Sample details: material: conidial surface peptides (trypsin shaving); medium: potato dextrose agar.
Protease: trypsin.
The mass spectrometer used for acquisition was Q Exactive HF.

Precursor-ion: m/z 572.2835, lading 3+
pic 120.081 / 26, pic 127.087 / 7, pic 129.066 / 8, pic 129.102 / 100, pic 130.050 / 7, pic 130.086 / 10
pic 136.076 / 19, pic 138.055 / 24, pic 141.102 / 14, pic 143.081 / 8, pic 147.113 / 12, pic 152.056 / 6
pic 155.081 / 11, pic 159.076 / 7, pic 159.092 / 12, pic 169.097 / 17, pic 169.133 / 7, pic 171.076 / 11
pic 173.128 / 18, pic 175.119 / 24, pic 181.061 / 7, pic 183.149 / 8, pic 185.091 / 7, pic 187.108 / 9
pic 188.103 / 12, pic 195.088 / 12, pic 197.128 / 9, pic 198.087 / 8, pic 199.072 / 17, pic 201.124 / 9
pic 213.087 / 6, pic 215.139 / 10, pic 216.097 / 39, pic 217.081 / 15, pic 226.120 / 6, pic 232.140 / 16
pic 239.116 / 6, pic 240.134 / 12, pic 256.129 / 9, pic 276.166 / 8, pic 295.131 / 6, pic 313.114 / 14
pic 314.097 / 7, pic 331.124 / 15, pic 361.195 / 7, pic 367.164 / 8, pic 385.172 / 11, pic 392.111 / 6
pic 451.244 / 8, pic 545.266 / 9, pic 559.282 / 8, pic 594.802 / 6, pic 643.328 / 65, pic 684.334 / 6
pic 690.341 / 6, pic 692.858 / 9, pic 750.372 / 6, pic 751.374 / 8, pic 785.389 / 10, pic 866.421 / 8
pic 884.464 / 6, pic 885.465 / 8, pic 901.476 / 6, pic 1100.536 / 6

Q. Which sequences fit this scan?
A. NTDVPASEVGVEREGR [99%]

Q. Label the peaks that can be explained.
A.
175.12  y(1)
188.10  a(2)
198.09  b(2)-H2O
199.07  b(2)-NH3
216.10  b(2)
232.14  y(2)
256.13  int. PAS
313.11  b(3)-H2O
314.10  b(3)-NH3
331.12  b(3)
385.17  int. PASE
451.24  y(8)++
559.28  y(10)++
594.80  y(11)++
643.33  y(12)++
692.86  y(13)++
750.37  y(14)++
785.39  y(7)-NH3
884.46  y(8)-NH3
901.48  y(8)
1100.54  y(10)-NH3

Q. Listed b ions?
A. b2 and b3.

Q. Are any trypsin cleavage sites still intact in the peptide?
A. Cleavage was missed after R13, for a total of 1.

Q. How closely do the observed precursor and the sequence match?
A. With a calculated m/z of 572.2833, the error comes to +0.3 ppm.